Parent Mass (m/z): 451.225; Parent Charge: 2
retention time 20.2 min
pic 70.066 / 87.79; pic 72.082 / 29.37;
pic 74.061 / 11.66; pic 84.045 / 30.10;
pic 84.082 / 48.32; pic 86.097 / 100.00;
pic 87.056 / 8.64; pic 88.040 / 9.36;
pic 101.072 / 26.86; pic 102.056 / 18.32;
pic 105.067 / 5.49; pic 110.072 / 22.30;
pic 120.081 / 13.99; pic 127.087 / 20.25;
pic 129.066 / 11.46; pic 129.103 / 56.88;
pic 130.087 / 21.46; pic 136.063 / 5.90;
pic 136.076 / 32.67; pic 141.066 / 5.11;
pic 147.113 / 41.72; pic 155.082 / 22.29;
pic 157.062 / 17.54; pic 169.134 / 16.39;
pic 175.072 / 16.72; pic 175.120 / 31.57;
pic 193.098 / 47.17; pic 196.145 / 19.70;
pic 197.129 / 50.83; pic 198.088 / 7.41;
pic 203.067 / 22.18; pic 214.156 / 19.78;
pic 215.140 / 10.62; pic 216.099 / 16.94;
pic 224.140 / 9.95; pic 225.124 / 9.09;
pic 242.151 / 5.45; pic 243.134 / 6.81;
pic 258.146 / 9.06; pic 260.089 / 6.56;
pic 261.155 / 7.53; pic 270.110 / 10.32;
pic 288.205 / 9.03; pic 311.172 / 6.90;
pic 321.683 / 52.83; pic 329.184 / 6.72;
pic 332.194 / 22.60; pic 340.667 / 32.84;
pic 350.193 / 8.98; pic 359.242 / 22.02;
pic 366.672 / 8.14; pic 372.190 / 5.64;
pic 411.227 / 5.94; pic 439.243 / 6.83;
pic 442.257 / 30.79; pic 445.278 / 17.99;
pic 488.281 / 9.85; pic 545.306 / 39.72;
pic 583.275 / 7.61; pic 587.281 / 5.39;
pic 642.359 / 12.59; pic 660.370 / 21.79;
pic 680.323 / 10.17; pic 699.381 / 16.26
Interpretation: SDGPGEALR (confident, 99%)
PTMs: none; Matched intensity: 38%; Protein's organism: Homo sapiens; Precursor neutral mass: 900.435 Da; Peptide ends: one end was not made by the enzyme
Peak identities: 70.066 [imm. P] | 84.045 [imm. E-H2O] | 86.097 [imm. L/I] | 88.040 [imm. D] | 102.056 [imm. E] | 175.072 [a_2] | 175.120 [y_1] | 203.067 [b_2] | 260.089 [b_3] | 270.110 [int(DGP)] | 288.205 [y_2] | 321.683 [y_6++] | 350.193 [y_7++] | 359.242 [y_3] | 488.281 [y_4] | 545.306 [y_5] | 642.359 [y_6] | 699.381 [y_7]

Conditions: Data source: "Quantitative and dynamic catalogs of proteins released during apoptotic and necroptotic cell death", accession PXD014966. Sample: Homo sapiens. Experimental condition: treatment: vehicle (DMSO); time: 7 h; method: label-free. Digestion of the proteins employed trypsin. The technique used to fragment the peptides was HCD.